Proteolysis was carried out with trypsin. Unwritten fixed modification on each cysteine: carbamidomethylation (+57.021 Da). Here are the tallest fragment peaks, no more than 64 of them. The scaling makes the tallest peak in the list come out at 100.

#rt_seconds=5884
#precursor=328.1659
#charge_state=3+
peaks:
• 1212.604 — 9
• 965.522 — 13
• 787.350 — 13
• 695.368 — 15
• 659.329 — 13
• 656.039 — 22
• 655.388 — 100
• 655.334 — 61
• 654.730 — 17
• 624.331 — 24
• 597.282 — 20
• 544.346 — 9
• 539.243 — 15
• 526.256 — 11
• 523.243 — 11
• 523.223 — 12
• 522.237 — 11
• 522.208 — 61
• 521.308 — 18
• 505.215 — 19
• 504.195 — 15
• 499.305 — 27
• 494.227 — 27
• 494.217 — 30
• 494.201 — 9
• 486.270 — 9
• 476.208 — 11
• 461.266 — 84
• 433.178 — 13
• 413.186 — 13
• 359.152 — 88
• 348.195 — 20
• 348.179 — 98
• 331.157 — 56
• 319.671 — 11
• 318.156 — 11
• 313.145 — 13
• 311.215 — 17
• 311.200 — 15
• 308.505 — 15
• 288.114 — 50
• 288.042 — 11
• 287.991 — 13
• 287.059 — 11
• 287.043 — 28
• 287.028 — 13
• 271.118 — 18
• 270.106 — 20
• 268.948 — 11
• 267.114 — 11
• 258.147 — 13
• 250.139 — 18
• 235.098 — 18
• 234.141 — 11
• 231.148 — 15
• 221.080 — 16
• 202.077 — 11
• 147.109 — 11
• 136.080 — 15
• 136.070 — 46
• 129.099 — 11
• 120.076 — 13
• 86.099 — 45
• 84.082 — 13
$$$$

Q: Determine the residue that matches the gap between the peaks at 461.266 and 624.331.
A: The step is 163.065; tyrosine (Y) has residue mass 163.063 and matches it.

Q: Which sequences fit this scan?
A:
  ATDAYINSK, probability 90%

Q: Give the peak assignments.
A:
147.11: y1
234.14: y2
348.18: y3
461.27: y4
624.33: y5
695.37: y6
348.20: y6^2+
288.11: b3
359.15: b4
522.21: b5
331.16: y3-17
270.11: b3-18
504.20: b5-18
494.22: a5
86.10: Imm-L/I

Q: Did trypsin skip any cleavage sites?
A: No.

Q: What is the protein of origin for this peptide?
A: Penta-phosphate guanosine-3'-pyrophosphohydrolase (B0X69_05920, A0A4Y4WU36, Helicobacter pylori), residues 453 to 461; the same sequence is also encoded elsewhere (other genes: 32).